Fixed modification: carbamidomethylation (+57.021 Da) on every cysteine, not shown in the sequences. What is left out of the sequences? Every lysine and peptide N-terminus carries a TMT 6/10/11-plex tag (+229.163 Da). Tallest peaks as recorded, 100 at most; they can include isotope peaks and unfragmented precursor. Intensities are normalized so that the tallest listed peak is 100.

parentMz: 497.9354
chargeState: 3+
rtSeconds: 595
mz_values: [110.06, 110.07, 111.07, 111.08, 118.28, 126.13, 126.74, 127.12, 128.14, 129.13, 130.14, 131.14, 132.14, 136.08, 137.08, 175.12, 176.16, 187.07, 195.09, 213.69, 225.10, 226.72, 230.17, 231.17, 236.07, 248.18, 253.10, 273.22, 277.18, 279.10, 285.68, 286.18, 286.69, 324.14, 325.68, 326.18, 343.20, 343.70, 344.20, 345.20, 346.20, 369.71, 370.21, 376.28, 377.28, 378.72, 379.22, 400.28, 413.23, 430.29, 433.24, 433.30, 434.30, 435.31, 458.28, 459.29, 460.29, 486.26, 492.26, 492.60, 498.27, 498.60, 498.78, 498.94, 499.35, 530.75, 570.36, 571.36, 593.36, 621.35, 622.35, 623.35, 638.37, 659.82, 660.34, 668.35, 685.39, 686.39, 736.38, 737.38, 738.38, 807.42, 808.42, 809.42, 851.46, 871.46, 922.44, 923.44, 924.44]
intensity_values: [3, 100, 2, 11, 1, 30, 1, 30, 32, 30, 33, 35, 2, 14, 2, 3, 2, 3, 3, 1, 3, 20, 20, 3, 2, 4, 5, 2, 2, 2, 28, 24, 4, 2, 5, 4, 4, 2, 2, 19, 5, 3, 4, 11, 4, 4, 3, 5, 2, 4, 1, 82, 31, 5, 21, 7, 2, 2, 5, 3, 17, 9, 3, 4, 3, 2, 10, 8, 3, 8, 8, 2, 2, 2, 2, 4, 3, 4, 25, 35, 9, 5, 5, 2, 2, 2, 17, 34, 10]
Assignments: Imm-H at 110.07; Imm-H isotope at 111.08; tag reporter at 126.13; tag reporter at 127.12; tag reporter at 128.14; tag reporter at 129.13; tag reporter at 130.14; tag reporter at 131.14; tag reporter isotope at 132.14; Imm-Y at 136.08; Imm-Y isotope at 137.08; internal DA at 187.07; internal HG at 195.09; internal DH-CO at 225.10; whole tag at 230.17; whole tag isotope at 231.17; internal DH at 253.10; internal YD at 279.10; y3 2+ at 285.68; internal ADH at 324.14; y4 2+ at 343.20; y4 2+ isotope at 343.70; y4 2+ 2nd isotope at 344.20; b1 at 345.20; b1 isotope at 346.20; y5-H2O 2+ at 369.71; y1 at 376.28; y1 isotope at 377.28; y5 2+ at 378.72; y5 2+ isotope at 379.22; a2 at 430.29; y2 at 433.30; y2 isotope at 434.30; y2 2nd isotope at 435.31; b2 at 458.28; b2 isotope at 459.29; b2 2nd isotope at 460.29; prec-NH3 3+ at 492.26; prec-NH3 3+ isotope at 492.60; y3 at 570.36; a3 at 593.36; b3 at 621.35; y4 at 685.39; b4 at 736.38; b5 at 807.42; b5 isotope at 808.42; b5 2nd isotope at 809.42; y6 at 871.46; b6 at 922.44
Proposed peptide: DLYDADHGK (99%)
Formula: C60[13C]8H104N14[15N]2O21
Theoretical neutral mass: 1490.7771 Da
Precursor mass error: +4.9 ppm
Bond coverage: 8 of 8
Measured neutral mass: 1490.784 Da
Stretches of unproven order: none

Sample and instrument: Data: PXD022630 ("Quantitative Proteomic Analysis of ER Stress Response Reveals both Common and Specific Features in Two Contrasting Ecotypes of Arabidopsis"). Origin (species): Arabidopsis thaliana. Sample details: material: whole seedlings. Peptides were produced with trypsin as the protease. Which instrument and fragmentation? Q Exactive and HCD.